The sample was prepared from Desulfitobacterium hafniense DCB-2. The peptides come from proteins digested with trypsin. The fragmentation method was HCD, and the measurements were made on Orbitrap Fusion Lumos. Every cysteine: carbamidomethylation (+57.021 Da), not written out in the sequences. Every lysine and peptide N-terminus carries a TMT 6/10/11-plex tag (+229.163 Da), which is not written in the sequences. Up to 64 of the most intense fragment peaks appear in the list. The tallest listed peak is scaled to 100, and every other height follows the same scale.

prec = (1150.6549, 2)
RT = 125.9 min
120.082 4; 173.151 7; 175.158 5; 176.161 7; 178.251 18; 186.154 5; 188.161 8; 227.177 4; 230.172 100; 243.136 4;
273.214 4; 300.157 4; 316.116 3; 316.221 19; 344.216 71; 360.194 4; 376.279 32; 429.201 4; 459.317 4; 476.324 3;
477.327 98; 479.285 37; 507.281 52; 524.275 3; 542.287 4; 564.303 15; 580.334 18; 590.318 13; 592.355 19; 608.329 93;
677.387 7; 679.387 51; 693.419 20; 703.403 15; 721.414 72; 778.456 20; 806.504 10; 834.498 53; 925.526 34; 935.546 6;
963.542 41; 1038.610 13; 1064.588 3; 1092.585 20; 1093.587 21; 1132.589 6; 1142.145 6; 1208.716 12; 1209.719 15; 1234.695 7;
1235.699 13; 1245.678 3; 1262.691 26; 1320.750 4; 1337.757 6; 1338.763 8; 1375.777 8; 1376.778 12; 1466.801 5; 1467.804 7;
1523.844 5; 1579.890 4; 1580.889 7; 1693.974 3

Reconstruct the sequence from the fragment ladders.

The precursor appears at m/z 1150.6549 with charge 2+; its neutral mass is 2299.295 Da.

y ladder, read from the C-terminal end, beginning with water plus a proton (19.018):
y1 376.279: +357.261 = K(+229.16)
y2 477.327: +101.048 = T
y3 592.355: +115.028 = a gap consistent with D
y4 679.387: +87.032 = S
y5 778.456: +99.069 = V
y6 925.526: +147.070 = F
y7 1038.610: +113.084 = L/I
y9 1208.716: +170.106 = a gap, perhaps A + V, or G + L/I
y10 1337.757: +129.041 = E
y11 1466.801: +129.044 = E
y12 1579.890: +113.089 = L/I
MH+ - last y ion: 720.41 = residues left unassigned

b series (read from the N-terminus; start 1.007, a proton):
b1 344.216: +343.209 = N with the terminal +229.16
b2 507.281: +163.065 = Y
b3 608.329: +101.048 = T
b4 721.414: +113.085 = L/I
b5 834.498: +113.084 = L/I
b6 963.542: +129.044 = E
b7 1092.585: +129.043 = E
b9 1262.691: +170.106 = a gap, perhaps A + V, or G + L/I
b10 1375.777: +113.086 = L/I

These steps get as far as NYTLLEE<170.106>LFVS<115.028>TK, leaving the gaps open. Each L may be isoleucine.

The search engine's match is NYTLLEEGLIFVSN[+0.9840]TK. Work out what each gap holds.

- GL: calculated 170.106, observed 170.106
- N[+0.9840]: calculated 115.027, observed 115.028
The whole peptide comes to 2299.272 Da, against 2299.295 measured.

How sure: very strong
Annotated peaks: immonium F at 120.082, int LL at 227.177, tag ion at 230.172, int LE at 243.136, int EGL at 300.157, int EEG at 316.116, a1 at 316.221, b1 at 344.216, y1 at 376.279, int LEEG at 429.201, y2-H2O at 459.317, y2 at 477.327, a2 at 479.285, b2 at 507.281, a3 at 580.334, b3-H2O at 590.318, y3 at 592.355, b3 at 608.329, y4 at 679.387, a4 at 693.419, b4-H2O at 703.403, b4 at 721.414, y5 at 778.456, a5 at 806.504, b5 at 834.498, y6 at 925.526, a6 at 935.546, b6 at 963.542, y7 at 1038.610, a7 at 1064.588, b7 at 1092.585, b7 13C at 1093.587, b8-NH3 at 1132.589, prec-NH3^2 at 1142.145, y9 at 1208.716, y9 13C at 1209.719, a9 at 1234.695, b9 at 1262.691, y10 at 1337.757, y10 13C at 1338.763, b10 at 1375.777, b10 13C at 1376.778, y11 at 1466.801, y11 13C at 1467.804, y12 at 1579.890, y12 13C at 1580.889